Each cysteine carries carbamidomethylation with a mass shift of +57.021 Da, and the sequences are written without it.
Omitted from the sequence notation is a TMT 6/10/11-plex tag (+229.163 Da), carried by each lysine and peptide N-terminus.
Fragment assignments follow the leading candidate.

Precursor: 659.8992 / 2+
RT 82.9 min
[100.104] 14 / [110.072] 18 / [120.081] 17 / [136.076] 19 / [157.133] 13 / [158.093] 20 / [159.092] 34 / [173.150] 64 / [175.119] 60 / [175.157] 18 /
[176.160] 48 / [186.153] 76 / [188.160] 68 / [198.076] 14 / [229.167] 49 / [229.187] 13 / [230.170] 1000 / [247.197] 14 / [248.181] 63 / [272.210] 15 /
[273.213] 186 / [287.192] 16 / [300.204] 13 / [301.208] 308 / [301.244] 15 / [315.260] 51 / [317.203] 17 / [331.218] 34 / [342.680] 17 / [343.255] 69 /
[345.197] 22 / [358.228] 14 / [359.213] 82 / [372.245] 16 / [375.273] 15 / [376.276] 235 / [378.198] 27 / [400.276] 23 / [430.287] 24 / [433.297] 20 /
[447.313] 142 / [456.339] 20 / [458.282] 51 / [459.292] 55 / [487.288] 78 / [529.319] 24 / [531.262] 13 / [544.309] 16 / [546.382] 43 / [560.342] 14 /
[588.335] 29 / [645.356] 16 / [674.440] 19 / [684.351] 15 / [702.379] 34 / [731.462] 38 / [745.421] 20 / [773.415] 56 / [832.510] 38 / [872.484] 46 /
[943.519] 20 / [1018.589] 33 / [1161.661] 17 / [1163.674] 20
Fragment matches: 230.17 -> tag ion | 301.21 -> b1 | 376.28 -> y1 | 273.21 -> a1 | 447.31 -> y2 | 487.29 -> b2 | 773.42 -> b6 | 459.29 -> a2 | 872.48 -> b7 | 546.38 -> y3 | 832.51 -> y7 | 731.46 -> y6 | 159.09 -> W immonium | 702.38 -> b5 | 1018.59 -> y8 | 588.34 -> b3 | 430.29 -> y2-NH3 | 745.42 -> a6 | 943.52 -> b8 | 674.44 -> y5 | 645.36 -> b4 | 560.34 -> a3
Matches:
#1 AWTGGAVAK, probability 99%
Molecular formula: C55[13C]8H101N13[15N]2O15 | Theoretical neutral mass: 1317.7811 Da | Intensity explained: 67% | Backbone bonds with an ion: 8 of 8 | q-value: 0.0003 | Protein: Uncharacterized protein (EHUX00137_LOCUS28534, A0A7S3WNI3) | Organism: Emiliania huxleyi

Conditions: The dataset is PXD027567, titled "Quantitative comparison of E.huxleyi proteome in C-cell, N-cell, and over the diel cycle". Derived from Emiliania huxleyi. The peptides come from proteins digested with trypsin. Spectra were recorded on Q Exactive HF using HCD fragmentation.